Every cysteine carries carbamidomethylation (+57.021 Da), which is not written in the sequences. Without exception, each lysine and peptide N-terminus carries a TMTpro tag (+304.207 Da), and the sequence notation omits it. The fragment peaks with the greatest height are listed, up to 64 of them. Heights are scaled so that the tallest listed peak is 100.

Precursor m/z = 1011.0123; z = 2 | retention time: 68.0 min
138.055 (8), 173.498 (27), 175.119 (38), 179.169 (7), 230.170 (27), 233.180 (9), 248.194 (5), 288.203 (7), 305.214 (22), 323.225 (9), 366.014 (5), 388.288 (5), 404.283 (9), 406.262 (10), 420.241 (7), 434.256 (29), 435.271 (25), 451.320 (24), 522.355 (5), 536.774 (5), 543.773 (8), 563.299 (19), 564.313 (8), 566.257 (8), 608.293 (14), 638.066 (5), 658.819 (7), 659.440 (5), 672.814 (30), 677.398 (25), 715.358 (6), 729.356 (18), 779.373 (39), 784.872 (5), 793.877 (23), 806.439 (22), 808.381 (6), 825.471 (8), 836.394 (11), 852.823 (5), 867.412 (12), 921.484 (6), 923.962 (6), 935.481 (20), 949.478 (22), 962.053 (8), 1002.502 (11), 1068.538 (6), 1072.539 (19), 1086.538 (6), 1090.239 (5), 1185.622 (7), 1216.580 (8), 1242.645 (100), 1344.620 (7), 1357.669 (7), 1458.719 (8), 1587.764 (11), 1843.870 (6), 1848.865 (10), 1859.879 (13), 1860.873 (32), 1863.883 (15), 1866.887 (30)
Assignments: 175.12 (y1) | 288.20 (y2) | 435.27 (y3) | 564.31 (y4) | 677.40 (y5) | 806.44 (y6) | 935.48 (y7) | 1072.54 (y8) | 536.77 (y8^2) | 1185.62 (y9) | 1242.65 (y10) | 1357.67 (y11) | 1458.72 (y12) | 1587.76 (y13) | 434.26 (b1) | 563.30 (b2) | 779.37 (b4) | 836.39 (b5) | 949.48 (b6) | 1086.54 (b7) | 543.77 (b7^2) | 608.29 (b8^2) | 1344.62 (b9) | 672.81 (b9^2) | 729.36 (b10^2) | 793.88 (b11^2) | 867.41 (b12^2) | 923.96 (b13^2) | 784.87 (b11-H2O^2) | 406.26 (a1) | 921.48 (a6) | 1002.50 (parent-NH3^2) | 305.21 (whole tag)
What it could be:
1. EETDGLHEELEFIR (99%)
Mods: only the fixed ones; Mass error: +1.3 ppm; Matched intensity: 64%; Bond coverage: 13 of 13; From protein: Microtubule-actin cross-linking factor 1 (Macf1, D3ZHV2); Location: 4094-4107; Taxon: Rattus norvegicus; Order taken from the database: none

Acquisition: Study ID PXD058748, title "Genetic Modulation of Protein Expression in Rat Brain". Sample origin: Rattus norvegicus. The sample: material: whole brain. Proteins were subjected to digestion with trypsin. Tandem mass spectra were obtained on Orbitrap Fusion by means of HCD fragmentation.